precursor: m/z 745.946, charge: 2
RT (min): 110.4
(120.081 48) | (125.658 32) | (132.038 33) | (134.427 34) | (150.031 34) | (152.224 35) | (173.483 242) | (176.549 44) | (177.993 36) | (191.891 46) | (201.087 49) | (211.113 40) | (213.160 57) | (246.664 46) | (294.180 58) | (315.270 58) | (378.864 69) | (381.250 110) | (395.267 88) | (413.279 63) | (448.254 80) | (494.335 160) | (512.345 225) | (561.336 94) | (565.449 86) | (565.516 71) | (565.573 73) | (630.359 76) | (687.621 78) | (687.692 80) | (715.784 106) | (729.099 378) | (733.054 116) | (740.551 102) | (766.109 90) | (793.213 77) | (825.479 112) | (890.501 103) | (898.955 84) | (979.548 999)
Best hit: VLLSVPGPPVLSLEA
Posterior probability: 0.90
Alternative assignments: none close
Mods: none
Explained intensity: 43%
Protein match: Fibroblast growth factor receptor 4 (FGFR4, P22455)
Residues: 10-24
Species: Homo sapiens
Measured neutral mass: 1489.877 Da
Order not shown by the fragments: V1-L2, L3-S4, P6-G7, P8-A15
Annotated peaks: y2-H2O 201.087, b2 213.160, int(PPV) 294.180, b4-H2O 395.267, b4 413.279, int(PGPPV) 448.254, b5-H2O 494.335, b5 512.345, y8 825.479, y10 979.548

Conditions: The sample comes from Homo sapiens. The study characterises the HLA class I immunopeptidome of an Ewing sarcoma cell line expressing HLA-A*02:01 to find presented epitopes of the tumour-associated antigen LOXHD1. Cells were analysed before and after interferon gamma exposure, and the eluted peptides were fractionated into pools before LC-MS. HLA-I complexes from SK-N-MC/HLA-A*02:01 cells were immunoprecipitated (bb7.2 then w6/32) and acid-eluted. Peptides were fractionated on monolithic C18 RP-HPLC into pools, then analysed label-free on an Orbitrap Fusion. Sample conditions: run type: fraction series; strain: SK-N-MC expressing HLA-A*02:01; material: cells; health: Ewing sarcoma; treatment: untreated; extract: HLA class I peptides (bb7.2 immunoprecipitation); fraction: 9. The spectra come from peptides that were not subjected to protease digestion. Run on Orbitrap Fusion.